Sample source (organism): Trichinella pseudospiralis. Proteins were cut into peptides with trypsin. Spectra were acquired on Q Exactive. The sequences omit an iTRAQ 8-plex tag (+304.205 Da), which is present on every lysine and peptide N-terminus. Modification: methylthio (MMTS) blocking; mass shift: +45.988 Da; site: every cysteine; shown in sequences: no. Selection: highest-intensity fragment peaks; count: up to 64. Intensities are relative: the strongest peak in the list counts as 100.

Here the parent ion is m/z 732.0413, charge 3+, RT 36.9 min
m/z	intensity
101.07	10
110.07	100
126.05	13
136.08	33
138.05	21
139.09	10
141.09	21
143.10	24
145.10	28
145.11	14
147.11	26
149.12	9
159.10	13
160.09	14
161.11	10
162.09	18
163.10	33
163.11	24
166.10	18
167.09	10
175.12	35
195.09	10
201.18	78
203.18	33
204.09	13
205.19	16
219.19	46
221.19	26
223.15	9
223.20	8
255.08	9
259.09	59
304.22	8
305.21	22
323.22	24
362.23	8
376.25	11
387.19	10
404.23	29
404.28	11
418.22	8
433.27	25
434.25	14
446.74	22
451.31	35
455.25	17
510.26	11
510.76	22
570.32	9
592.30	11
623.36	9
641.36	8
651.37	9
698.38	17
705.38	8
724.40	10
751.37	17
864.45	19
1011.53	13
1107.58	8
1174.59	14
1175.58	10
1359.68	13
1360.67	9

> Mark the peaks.
immonium Q: 101.07
immonium H: 110.07
immonium Y: 136.08
y1: 175.12
y3-NH3: 404.23
b5++: 418.22
b1: 433.27
b6++: 446.74
b7++: 510.76
b2: 570.32
b8++: 592.30
b3-H2O: 623.36
b3: 641.36
b4: 698.38
y6: 751.37
y7: 864.45
y8: 1011.53
y9: 1174.59
y11: 1359.68

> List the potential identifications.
{"QHAGHGQYFISNEVFR": "99%"}

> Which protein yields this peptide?
NTF2-related export protein (ran-4, A0A0V1JL47), residues 113 to 128.

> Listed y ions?
y1, y6, y7, y8, y9 and y11.

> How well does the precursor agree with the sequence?
The expected m/z is 732.0414, making the error -0.1 ppm.